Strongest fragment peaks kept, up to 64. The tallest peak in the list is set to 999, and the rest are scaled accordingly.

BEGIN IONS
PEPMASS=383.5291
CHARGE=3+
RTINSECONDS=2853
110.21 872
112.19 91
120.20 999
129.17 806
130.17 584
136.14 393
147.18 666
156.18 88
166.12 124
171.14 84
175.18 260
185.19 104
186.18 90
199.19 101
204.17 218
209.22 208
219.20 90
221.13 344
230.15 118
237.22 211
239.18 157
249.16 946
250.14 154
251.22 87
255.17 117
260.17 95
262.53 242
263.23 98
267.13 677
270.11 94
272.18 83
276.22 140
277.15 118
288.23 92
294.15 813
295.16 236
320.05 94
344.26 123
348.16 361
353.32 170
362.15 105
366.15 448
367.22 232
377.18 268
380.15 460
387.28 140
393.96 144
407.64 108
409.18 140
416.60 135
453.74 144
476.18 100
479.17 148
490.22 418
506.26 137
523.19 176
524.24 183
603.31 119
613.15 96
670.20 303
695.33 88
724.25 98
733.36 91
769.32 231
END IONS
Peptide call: IEHVFNDFK - 99%
Modifications: none
Chemical formula: C54H77N13O15
Explained intensity: 31%
Cleavages seen: 7 of 8
Precursor neutral mass: 1147.565 Da
Ion assignments:
immonium H	110.21
immonium F	120.20
y1	147.18
y2	294.15
b3	380.15
y3	409.18
y7^2	453.74
b4	479.17
y4	523.19
y5	670.20
y6	769.32

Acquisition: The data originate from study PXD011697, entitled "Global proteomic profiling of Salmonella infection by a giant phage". Species: Salmonella phage SPN3US. The enzyme used for digestion was trypsin. Data were collected on Orbitrap Fusion Lumos. The fragment scans are low resolution (about ±0.5 m/z).